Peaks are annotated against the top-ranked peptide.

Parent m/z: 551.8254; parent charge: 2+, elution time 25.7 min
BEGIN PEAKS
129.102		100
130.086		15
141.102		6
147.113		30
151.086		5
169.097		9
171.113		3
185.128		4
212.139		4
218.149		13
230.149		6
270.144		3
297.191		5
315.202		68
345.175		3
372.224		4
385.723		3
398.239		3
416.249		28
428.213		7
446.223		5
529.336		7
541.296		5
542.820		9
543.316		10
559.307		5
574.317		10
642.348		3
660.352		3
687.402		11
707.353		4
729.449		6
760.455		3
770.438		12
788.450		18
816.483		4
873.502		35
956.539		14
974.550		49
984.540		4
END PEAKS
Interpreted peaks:
147.11  y1
218.15  y2
315.20  y3
416.25  y4
529.34  y5
729.45  y7
816.48  y8
873.50  y9
974.55  y10
230.15  b2
574.32  b6
687.40  b7
788.45  b8
956.54  b10
129.10  y1-H2O
130.09  y1-NH3
297.19  y3-H2O
398.24  y4-H2O
212.14  b2-H2O
270.14  b3-NH3
770.44  b8-H2O
385.72  b8-H2O^2+
760.46  a8
542.82  parent-H2O^2+
543.32  parent-NH3^2+
141.10  int PA-CO
169.10  int PA
345.18  int GSSL
Likeliest peptide: KTGSSLITPAK (very strong)
Molecular formula: C48H87N13O16 | Theoretical neutral mass: 1101.6394 Da | Error: -2.8 ppm | From protein: Nop domain-containing protein (AXG93_3105s1200, A0A176WKQ4) | Protein positions: 521-531 | Organism: Marchantia polymorpha

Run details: The sample analysed here came from Marchantia polymorpha. The protease used was trypsin. MS2 spectra: HCD, acquired on Orbitrap Exploris 480.